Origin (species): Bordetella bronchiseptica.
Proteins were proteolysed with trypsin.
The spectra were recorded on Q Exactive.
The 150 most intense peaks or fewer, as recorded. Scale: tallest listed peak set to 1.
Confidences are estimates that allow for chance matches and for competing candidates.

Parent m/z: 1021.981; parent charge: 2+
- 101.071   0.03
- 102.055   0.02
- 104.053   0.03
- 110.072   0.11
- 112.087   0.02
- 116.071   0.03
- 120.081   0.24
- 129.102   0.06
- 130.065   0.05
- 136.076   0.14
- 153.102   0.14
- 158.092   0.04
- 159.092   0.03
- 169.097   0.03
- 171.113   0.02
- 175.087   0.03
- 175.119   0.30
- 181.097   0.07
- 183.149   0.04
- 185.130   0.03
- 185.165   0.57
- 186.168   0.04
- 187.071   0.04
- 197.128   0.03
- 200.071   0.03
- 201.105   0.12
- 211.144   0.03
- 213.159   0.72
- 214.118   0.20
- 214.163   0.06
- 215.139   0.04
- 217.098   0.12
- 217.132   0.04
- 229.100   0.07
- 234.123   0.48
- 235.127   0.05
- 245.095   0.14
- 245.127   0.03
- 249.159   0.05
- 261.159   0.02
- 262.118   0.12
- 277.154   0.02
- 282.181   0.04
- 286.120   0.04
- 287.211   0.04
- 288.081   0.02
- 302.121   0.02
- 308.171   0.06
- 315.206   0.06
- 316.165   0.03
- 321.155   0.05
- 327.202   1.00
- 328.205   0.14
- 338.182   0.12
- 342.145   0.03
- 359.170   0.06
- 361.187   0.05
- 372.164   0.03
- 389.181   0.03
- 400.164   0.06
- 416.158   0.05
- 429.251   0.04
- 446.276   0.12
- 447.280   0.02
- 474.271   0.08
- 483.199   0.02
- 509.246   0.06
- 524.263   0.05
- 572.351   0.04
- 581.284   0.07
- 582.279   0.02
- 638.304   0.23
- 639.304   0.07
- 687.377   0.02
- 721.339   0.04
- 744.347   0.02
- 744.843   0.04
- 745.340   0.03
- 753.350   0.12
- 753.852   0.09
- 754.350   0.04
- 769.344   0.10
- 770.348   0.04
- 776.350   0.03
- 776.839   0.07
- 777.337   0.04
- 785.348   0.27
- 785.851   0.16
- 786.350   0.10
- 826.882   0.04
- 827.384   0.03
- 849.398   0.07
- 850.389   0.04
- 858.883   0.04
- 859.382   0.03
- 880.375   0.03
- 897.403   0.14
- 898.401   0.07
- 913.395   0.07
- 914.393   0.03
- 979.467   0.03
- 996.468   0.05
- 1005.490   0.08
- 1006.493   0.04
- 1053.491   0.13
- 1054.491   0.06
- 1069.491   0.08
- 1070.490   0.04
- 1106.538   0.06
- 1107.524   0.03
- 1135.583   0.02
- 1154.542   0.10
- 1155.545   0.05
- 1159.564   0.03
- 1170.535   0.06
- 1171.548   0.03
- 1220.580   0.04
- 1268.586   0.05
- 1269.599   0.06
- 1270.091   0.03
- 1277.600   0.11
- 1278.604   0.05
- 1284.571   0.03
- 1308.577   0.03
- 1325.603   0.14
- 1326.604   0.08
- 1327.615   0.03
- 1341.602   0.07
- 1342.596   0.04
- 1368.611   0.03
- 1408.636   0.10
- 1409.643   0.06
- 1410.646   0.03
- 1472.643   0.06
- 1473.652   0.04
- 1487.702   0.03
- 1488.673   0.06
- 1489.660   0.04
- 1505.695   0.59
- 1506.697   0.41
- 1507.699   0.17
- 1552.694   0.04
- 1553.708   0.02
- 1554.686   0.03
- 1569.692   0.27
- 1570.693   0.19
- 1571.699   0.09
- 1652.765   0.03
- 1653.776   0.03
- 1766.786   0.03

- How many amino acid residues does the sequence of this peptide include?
  It has 18 residues.

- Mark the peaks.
  175.12 y1 +R, 338.18 y2 +Y, 524.26 y3 +W, 581.28 y4 +G, 638.30 y5 +G, 769.34 y6 +M, 897.40 y7 +Q, 996.47 y8 +V, 1053.49 y9 +G, 1154.54 y10 +T, 1268.59 y11 +N, 1325.60 y12 +G, 1472.64 y13 +M(+15.99), 1569.69 y14 +P, 785.35 y14++, 858.88 y15++ +F, 213.16 b2 +IV, 327.20 b3 +N, 474.27 b4 +F, 158.09 y1-NH3, 321.16 y2-NH3, 880.38 y7-NH3, 1308.58 y12-NH3, 1408.64 y13-CH4SO, 1505.70 y14-CH4SO, 753.35 y14-CH4SO++, 776.35 y14-H2O++, 776.84 y14-NH3++, 1652.77 y15-CH4SO, 826.88 y15-CH4SO++, 185.17 a2, 446.28 a4, 214.12 int VN, 217.13 int FP-CO, 234.12 int NF-CO, 245.10 int PM(+15.99), 245.13 int FP, 262.12 int NF, 359.17 int NFP, 361.19 int VNF, 416.16 int PM(+15.99)GN, 101.07 imm. Q, 104.05 imm. M, 112.09 imm. R-NH3, 120.08 imm. F, 136.08 imm. Y, 159.09 imm. W, 186.17 a2 iso1, 214.16 b2 iso1, 235.13 int NF-CO iso1, 328.21 b3 iso1, 447.28 a4 iso1, 639.30 y5 iso1, 753.85 y14-CH4SO++ iso1, 754.35 y14-CH4SO++ iso2, 770.35 y6 iso1, 777.34 y14-NH3++ iso1, 785.85 y14++ iso1, 786.35 y14++ iso2, 827.38 y15-CH4SO++ iso1, 859.38 y15++ iso1, 898.40 y7 iso1, 1054.49 y9 iso1, 1155.55 y10 iso1, 1269.60 y11 iso1, 1326.60 y12 iso1, 1327.62 y12 iso2, 1409.64 y13-CH4SO iso1, 1410.65 y13-CH4SO iso2, 1473.65 y13 iso1, 1506.70 y14-CH4SO iso1, 1507.70 y14-CH4SO iso2, 1570.69 y14 iso1, 1571.70 y14 iso2, 1653.78 y15-CH4SO iso1

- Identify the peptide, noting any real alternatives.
  IVNFPM(+15.99)GNTGVQMGGWYR
ID confidence: 0.99

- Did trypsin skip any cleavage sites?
  No missed cleavages.